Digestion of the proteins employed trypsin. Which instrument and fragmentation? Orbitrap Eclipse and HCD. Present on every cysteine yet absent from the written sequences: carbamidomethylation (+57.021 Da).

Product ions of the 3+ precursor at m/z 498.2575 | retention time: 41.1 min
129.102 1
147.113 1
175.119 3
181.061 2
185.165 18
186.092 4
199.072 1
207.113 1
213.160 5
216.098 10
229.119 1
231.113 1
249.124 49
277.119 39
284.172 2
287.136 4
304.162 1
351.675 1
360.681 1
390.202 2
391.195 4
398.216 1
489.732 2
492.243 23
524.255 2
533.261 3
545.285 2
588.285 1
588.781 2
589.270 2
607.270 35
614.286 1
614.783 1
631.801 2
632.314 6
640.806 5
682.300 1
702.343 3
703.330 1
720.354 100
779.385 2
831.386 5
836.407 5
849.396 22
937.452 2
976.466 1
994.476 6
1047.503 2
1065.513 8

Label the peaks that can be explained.
147.11	y1 +K
284.17	y2 +H
398.22	y3 +N
545.29	y4 +F
632.31	y5 +S
779.39	y6 +F
836.41	y7 +G
937.45	y8 +T
994.48	y9 +G
1065.51	y10 +A
533.26	y10(2+)
640.81	y12(2+) +SQ
213.16	b2 +LV
129.10	y1-18
976.47	y9-18
1047.50	y10-18
524.26	y10-18(2+)
588.29	y11-18(2+)
588.78	y11-17(2+)
631.80	y12-18(2+)
185.17	a2
216.10	int GTG
287.14	int SQA

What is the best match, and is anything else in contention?
LVSQAGTGFSFNHK (confidence 0.99)
Likely co-fragmented peptide: FELDTSER (2+, m/z 498.74): y1 175.12, b2 277.12, y2 304.16, b3 390.20, y3 391.20, y4 492.24, y5 607.27, y6 720.35, y7 849.40